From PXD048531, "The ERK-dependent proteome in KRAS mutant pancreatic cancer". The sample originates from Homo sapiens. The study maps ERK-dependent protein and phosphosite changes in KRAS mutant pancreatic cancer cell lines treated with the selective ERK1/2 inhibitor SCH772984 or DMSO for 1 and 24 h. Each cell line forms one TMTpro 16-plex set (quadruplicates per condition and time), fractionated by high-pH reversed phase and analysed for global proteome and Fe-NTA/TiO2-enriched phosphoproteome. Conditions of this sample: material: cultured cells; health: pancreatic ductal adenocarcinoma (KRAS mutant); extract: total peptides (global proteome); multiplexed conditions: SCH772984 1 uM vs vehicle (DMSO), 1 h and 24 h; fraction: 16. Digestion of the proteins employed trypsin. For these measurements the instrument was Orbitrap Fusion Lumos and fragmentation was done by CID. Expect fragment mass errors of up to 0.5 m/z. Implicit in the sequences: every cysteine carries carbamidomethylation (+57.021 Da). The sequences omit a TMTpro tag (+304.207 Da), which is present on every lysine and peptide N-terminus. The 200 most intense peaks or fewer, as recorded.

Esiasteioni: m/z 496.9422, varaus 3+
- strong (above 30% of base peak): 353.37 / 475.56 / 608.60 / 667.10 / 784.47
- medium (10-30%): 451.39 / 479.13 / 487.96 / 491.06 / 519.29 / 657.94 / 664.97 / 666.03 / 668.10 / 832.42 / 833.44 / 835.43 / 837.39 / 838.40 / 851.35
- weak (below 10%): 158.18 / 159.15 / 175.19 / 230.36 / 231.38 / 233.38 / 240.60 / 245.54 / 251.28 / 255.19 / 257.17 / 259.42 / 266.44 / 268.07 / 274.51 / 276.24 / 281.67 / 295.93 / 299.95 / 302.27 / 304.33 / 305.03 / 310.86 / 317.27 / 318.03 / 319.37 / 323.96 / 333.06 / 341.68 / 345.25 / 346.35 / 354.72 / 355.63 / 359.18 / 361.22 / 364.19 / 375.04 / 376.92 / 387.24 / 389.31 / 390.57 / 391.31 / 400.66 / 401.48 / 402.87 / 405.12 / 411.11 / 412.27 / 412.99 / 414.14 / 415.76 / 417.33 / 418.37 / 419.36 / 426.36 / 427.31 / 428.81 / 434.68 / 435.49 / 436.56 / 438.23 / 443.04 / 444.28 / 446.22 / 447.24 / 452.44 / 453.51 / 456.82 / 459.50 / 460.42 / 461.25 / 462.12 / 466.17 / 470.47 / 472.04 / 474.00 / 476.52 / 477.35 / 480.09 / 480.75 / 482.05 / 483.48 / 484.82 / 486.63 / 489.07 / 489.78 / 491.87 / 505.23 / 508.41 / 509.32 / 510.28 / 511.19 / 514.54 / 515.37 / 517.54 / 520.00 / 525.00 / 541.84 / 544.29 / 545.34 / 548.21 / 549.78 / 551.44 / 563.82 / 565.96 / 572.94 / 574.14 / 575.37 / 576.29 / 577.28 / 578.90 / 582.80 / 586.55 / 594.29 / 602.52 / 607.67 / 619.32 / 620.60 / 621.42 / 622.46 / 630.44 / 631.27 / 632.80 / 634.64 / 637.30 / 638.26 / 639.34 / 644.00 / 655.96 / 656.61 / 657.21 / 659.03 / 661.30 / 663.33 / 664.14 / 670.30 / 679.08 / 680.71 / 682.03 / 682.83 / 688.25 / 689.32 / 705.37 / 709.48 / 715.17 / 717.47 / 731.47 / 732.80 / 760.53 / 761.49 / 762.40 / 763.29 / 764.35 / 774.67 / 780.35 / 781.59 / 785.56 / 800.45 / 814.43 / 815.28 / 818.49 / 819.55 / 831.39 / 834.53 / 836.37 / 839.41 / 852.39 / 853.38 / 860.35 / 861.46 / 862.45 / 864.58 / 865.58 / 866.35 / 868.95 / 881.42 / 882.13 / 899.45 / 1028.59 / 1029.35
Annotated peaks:
175.19 → y1
345.25 → y3
353.37 → b3++
434.68 → b4++
461.25 → b1
462.12 → b1 13C
508.41 → y4
509.32 → y4 13C
572.94 → b6++
608.60 → b7++
621.42 → y5
622.46 → y5 13C
657.94 → b8++
784.47 → y6
785.56 → y6 13C
Peptide candidates:
* REDYLYAVR	very high
Mods: only the fixed ones; Theoretical neutral mass: 1487.8057 Da; Mass error: -0.6 ppm; Bond coverage: 7 of 8; Neutral mass: 1487.805 Da; Order taken from the database: E2-D3